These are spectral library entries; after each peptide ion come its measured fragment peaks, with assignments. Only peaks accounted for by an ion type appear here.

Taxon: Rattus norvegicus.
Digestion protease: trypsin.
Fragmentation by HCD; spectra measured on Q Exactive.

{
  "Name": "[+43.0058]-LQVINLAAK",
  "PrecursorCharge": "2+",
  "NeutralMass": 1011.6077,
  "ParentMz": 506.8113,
  "ions": [[728.465,100,"y7"],[629.396,91,"y6"],[516.313,50,"y5"],[285.155,47,"b2"],[228.134,39,"int QV"],[157.097,31,"b1"],[327.202,23,"int VIN"],[218.150,23,"y2"],[289.187,22,"y3"],[839.499,21,"y8-NH3"],[856.524,21,"y8"],[402.270,17,"y4"],[200.139,17,"y2-H2O"],[341.217,16,"int QVI"],[299.170,15,"int NLA"],[147.112,14,"y1"],[268.128,11,"b2-NH3"],[370.208,10,"int NLAA"],[440.288,10,"int VINL"],[384.223,9,"b3"],[412.253,8,"int INLA"],[499.286,7,"y5-NH3"],[213.159,6,"int VI"],[257.160,5,"a2"],[185.165,3,"int VI-CO"],[185.128,3,"int LA"],[201.123,3,"y2-NH3"],[367.195,2,"b3-NH3"],[256.165,2,"int LAA"],[271.177,2,"y3-H2O"],[711.431,2,"y7-NH3"],[157.133,2,"int LA-CO"]]
}
How sure: 85%

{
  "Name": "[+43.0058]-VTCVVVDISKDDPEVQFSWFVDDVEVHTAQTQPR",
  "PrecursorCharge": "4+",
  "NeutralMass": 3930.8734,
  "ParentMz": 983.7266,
  "ions": [[446.206,100,"b4"],[938.479,99,"y8"],[801.420,64,"y7"],[545.274,63,"b5"],[347.138,57,"b3"],[1166.591,52,"y10"],[1317.633,48,"b12"],[1037.542,41,"y9"],[871.427,41,"y15²⁺"],[329.127,40,"b3-H2O"],[1007.984,39,"y17²⁺"],[1495.712,38,"y13"],[700.374,36,"y6"],[1081.518,36,"y18²⁺"],[964.969,32,"y16²⁺ isotope"],[797.894,31,"y14²⁺"],[159.091,28,"W immonium"],[227.102,28,"int PE"],[999.468,27,"y17-NH3²⁺"],[629.335,24,"y5"],[1380.681,24,"y12"],[1594.777,24,"y14"],[226.118,23,"b2-H2O"],[1308.635,23,"y22²⁺ isotope"],[1543.725,23,"b14"],[964.464,23,"y16²⁺"],[272.171,21,"y2"],[1265.660,21,"y11"],[748.363,20,"y13²⁺"],[644.346,19,"b6"],[721.351,17,"y18³⁺"],[244.129,17,"b2"],[418.211,15,"a4"],[690.846,15,"y12²⁺"],[274.118,15,"int SW"],[276.134,15,"int QF"],[143.081,14,"b1"],[501.280,14,"y4"],[1137.036,14,"y19-NH3²⁺"],[1741.840,14,"y15"],[1145.553,13,"y19²⁺"],[421.187,13,"int FSW"],[633.332,13,"y11²⁺"],[326.171,13,"int PEV"],[454.228,11,"int PEVQ"],[304.132,11,"int TCV"],[1299.615,11,"b12-H2O"],[1308.136,11,"y22²⁺"],[228.134,11,"int VQ"],[759.372,10,"b7"],[342.129,10,"int DPE"],[469.743,10,"y8²⁺"],[201.123,10,"int IS"],[959.475,9,"b9"],[460.737,9,"y8-H2O²⁺"],[519.277,9,"y9²⁺"],[477.198,8,"int FVDD"],[400.228,8,"y3"],[375.205,8,"int VQF"],[199.107,8,"int PE-CO"],[1642.802,7,"b15"],[229.118,7,"int DI"],[216.134,7,"a2"],[1129.866,7,"y29³⁺"]]
}
How sure: 85%